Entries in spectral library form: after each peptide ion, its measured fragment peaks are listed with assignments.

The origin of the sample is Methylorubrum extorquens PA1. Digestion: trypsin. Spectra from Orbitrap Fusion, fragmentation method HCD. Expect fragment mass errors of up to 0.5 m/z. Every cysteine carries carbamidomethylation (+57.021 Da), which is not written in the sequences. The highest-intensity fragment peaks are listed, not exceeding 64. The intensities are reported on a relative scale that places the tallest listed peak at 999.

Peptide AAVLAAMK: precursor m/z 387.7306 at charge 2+
• 703.46 88 (y7+)
• 633.41 188 (y6+ isotope)
• 632.38 461 (y6+)
• 534.38 256 (y5+ isotope)
• 533.32 899 (y5+)
• 495.33 49
• 486.28 44
• 474.48 44
• 431.25 36
• 426.32 37 (b5+)
• 421.20 155 (y4+ isotope)
• 420.17 999 (y4+)
• 410.33 39
• 393.28 49
• 378.87 56
• 373.25 60
• 369.85 124
• 359.18 54
• 358.56 39
• 356.27 52 (b4+ isotope)
• 355.17 235 (b4+)
• 350.16 63 (y3+ isotope)
• 349.15 426 (y3+)
• 345.07 37
• 343.33 33
• 327.21 173 (a4+)
• 314.31 41
• 313.25 78
• 312.24 37
• 311.14 110
• 310.19 32
• 293.56 34
• 285.15 77
• 284.18 275
• 281.70 39
• 279.06 66
• 278.08 597 (y2+)
• 274.15 62
• 261.15 38
• 260.14 79 (y2-H2O+)
• 258.24 59
• 257.12 70
• 256.07 439
• 243.08 50
• 242.11 220 (b3+)
• 229.04 45
• 215.12 37
• 213.14 225
• 211.23 59
• 197.09 273
• 185.17 564
• 183.27 31
• 175.11 138
• 171.19 72
• 157.12 67
• 148.12 36
• 147.13 426 (y1+)
• 144.15 69
• 143.11 925 (b2+)
• 130.11 194
• 129.14 380 (y1-H2O+)
• 127.17 51
• 116.18 54
• 115.19 952 (a2+)
Assignment confidence: very high, 99%

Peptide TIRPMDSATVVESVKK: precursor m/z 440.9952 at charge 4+
• 956.60 155
• 955.60 214
• 873.62 153
• 872.59 192
• 801.51 146 (b7+)
• 788.64 194 (y7+)
• 783.47 179
• 759.45 182
• 715.39 179
• 714.39 203 (b6+)
• 690.48 358 (y6+ isotope)
• 689.47 913 (y6+)
• 637.44 201
• 599.28 142 (b5+)
• 591.26 395
• 590.36 599 (y5+)
• 572.42 194 (y5-H2O+)
• 554.44 169
• 548.43 144
• 521.21 178
• 514.16 212
• 500.25 225
• 487.54 213 (b9++)
• 478.90 177
• 471.01 195
• 469.34 181
• 461.29 412 (y4+)
• 453.28 148
• 427.61 134
• 423.41 212
• 420.91 222
• 414.80 171
• 406.65 131
• 401.27 155 (b7++)
• 397.35 182
• 394.74 165 (y7++)
• 374.33 182 (y3+)
• 372.13 154
• 371.27 291 (b3+)
• 361.14 167
• 357.78 148
• 357.03 150
• 355.17 142
• 354.11 139
• 345.28 369 (y6++)
• 344.14 134
• 316.16 161
• 298.12 145
• 287.20 131
• 275.14 183 (y2+)
• 270.06 132
• 229.05 188
• 215.18 181 (b2+)
• 201.14 257
• 197.13 203 (b2-H2O+)
• 187.09 999 (a2+)
• 173.18 631
• 171.31 150
• 169.09 152
• 159.03 141
• 147.22 228 (y1+)
• 130.11 237
• 129.21 799 (y1-H2O+)
• 127.15 165
Assignment confidence: very high, 99%